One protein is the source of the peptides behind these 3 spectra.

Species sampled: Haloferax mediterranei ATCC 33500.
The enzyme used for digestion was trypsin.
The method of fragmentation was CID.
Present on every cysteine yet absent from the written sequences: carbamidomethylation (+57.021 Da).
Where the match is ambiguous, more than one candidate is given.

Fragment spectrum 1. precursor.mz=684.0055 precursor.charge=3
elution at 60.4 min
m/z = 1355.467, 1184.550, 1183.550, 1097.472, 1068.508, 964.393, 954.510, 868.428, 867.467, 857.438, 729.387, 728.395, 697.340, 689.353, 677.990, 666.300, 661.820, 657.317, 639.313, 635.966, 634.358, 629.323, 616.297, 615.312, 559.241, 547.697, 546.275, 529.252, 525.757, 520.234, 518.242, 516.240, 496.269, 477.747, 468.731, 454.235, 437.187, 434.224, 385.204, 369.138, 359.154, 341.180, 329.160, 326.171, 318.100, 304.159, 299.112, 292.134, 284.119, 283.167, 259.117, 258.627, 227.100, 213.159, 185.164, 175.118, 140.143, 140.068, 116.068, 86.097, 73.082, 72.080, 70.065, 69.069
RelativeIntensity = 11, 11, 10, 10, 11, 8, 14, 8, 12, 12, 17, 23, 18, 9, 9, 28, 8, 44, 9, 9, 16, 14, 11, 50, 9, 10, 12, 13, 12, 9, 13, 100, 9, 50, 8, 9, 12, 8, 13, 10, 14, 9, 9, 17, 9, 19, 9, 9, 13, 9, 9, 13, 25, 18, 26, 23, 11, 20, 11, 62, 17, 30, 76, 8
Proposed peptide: VLDGSGQPIDGGPEIVPDER [very strong]
Ions assigned:
70.065,imm P
72.080,imm V
86.097,imm L/I
175.118,y1+
185.164,a2+
213.159,b2+
227.100,internal PE
258.627,y4++
304.159,y2+
326.171,internal PID
385.204,b4+
454.235,b5-H2O+
477.747,y8++
516.240,y4+
525.757,y10-H2O++
529.252,b6+
615.312,y5+
629.323,a7+
639.313,b7-H2O+
657.317,b7+
697.340,y13++
728.395,y6+
857.438,y7+
867.467,b9+
1183.550,y11+
1184.550,y11+ isotope

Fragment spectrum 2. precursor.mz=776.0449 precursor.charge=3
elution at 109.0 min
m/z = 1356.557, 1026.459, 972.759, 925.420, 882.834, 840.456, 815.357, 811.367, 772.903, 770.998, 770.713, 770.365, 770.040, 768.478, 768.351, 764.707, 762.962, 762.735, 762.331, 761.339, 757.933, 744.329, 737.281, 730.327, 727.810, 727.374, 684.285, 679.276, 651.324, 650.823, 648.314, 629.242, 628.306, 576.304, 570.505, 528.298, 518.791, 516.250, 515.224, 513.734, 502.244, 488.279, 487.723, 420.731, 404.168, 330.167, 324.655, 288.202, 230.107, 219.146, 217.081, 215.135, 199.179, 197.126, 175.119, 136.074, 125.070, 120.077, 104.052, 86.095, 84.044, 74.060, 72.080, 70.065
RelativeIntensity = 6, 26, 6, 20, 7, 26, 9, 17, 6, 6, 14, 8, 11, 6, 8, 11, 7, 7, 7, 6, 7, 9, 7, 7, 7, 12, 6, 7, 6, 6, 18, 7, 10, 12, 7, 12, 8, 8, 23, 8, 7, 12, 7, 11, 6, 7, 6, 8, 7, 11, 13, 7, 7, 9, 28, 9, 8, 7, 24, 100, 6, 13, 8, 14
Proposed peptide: DYHVLVILTDMTNYCEALR [very strong]
Ions assigned:
72.080,imm V
74.060,imm T
84.044,imm E-H2O
86.095,imm L/I
104.052,imm M
136.074,imm Y
175.119,y1+
217.081,internal TD
288.202,y2+
324.655,y5++
420.731,b7++
488.279,y4+
513.734,y8++
515.224,b4+
518.791,b9-H2O++
576.304,b10-H2O++
628.306,b5+
648.314,y5+
650.823,b11++
651.324,b11++ isotope
727.374,b6+
770.040,precursor-H2O+++
770.365,precursor-NH3+++
811.367,y6+
840.456,b7+
925.420,y7+
1026.459,y8+
1356.557,y11-NH3+

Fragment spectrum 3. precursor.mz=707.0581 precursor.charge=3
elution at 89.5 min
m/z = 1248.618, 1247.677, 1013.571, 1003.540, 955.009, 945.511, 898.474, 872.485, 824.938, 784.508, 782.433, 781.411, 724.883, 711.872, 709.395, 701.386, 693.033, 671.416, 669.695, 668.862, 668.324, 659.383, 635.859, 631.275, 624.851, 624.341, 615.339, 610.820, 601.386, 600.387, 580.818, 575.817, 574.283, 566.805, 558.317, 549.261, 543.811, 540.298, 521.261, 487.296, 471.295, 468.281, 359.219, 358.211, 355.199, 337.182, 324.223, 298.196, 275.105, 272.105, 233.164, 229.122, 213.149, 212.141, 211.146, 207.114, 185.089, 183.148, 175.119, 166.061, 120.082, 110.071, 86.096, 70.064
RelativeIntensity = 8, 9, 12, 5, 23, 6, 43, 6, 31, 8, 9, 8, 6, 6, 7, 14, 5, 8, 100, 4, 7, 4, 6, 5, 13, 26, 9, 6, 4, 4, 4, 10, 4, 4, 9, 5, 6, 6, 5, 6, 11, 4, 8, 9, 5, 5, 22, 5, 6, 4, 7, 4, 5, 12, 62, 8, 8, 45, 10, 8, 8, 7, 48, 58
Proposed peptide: LPIFSGSGLPHNDLALQIAR [very strong]
Ions assigned:
70.064,imm P
86.096,imm L/I
110.071,imm H
120.082,imm F
175.119,y1+
183.148,a2+
211.146,b2+
324.223,b3+
355.199,internal SGLP
358.211,internal PIF
471.295,b4+
487.296,y4+
566.805,y10-H2O++
575.817,y10++
600.387,y5+
610.820,b12++
615.339,b6+
624.341,y11++
671.416,y6+
701.386,precursor-NH3+++
709.395,y13++
724.883,b14++
781.411,y15++
784.508,y7+
824.938,y16++
872.485,b9+
898.474,y17++
955.009,y18++
1003.540,y19++
1013.571,y9+
1247.677,y11+

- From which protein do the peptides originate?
  A-type ATP synthase subunit B (atpB, I3R1D2).

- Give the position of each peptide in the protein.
  VLDGSGQPIDGGPEIVPDER (87-106), LPIFSGSGLPHNDLALQIAR (145-164), DYHVLVILTDMTNYCEALR (243-261).

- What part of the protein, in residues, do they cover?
  The covered part amounts to 59 of 468 residues (13%).